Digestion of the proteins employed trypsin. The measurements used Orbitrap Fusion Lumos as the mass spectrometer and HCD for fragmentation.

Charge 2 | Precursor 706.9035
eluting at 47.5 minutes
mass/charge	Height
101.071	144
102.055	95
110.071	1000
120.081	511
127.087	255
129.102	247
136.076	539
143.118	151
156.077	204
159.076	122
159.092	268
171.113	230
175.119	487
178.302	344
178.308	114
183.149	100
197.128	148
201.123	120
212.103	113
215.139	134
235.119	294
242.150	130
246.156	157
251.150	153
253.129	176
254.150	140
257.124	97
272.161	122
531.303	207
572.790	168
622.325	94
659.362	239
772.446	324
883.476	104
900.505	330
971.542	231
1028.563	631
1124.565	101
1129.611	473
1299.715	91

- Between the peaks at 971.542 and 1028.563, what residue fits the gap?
  They sit 57.021 apart, and that matches glycine (G) (residue mass 57.021).

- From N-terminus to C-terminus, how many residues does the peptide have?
  Number of residues: 13.

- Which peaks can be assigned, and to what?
  Q immonium (101.07); a_2 (143.12); internal TG (159.08); W immonium (159.09); b_2 (171.11); y_1 (175.12); internal LT-H2O (197.13); internal LT (215.14); internal QL (242.15); y_2 (246.16); internal GLT-H2O (254.15); internal GAQ (257.12); internal GLT (272.16); y_4 (531.30); y_5 (659.36); y_6 (772.45); y_7-NH3 (883.48); y_7 (900.51); y_8 (971.54); y_9 (1028.56); y_10 (1129.61); y_12 (1299.72)

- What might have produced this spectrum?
  - LGLTGAQLQWVAR (near certain)

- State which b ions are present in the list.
  b2.